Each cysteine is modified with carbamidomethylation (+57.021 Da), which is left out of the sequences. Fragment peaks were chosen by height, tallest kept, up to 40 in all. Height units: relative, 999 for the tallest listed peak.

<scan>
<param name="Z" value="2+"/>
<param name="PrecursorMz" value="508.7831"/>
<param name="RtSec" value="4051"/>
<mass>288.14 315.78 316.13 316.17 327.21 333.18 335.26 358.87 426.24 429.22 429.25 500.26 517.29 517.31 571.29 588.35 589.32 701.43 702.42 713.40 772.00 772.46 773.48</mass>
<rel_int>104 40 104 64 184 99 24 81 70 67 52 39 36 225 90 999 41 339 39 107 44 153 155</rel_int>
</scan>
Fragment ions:
* 517.31 = y(5)
* 588.35 = y(6) +A
* 701.43 = y(7) +L
* 772.46 = y(8) +A
* 316.13 = b(3) +(ac)-AMA
* 429.22 = b(4) +L
* 500.26 = b(5) +A
* 571.29 = b(6) +A
* 429.25 = y(4)-NH3
* 288.14 = a(3)
* 316.17 = int MAL
ID: (ac)-AMALAALGTR
Match confidence: very high
Modified residues: acetylation on the N-terminus | Chemical formula: C43H77N13O13S | Intensity explained: 71% | Backbone bonds with an ion: 5 of 9 | From protein: TIR domain-containing protein (CHLRE_06g278186v5, A0A2K3DP27) | Location: 2-11 | Observed mass: 1015.552 Da

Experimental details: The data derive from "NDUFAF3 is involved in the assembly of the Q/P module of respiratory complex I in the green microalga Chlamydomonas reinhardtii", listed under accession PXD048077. Origin (species): Chlamydomonas reinhardtii. The study asks how mitochondrial complex I, including the ferredoxin bridge and carbonic anhydrase domain, is assembled in Chlamydomonas reinhardtii, focusing on the assembly factor NDUFAF3. Mitochondria from a strain with C-terminally 3xFLAG-tagged NDUFAF3 were used for anti-FLAG immunoprecipitations, compared with wild-type mitochondria. Protein G immunoprecipitations with or without TYKY antibodies were also run, and interacting proteins were identified by mass spectrometry. Sample details: material: purified mitochondria; extract: immunoprecipitation eluate. The proteins were cleaved with trypsin. Instrument for these spectra: Q Exactive.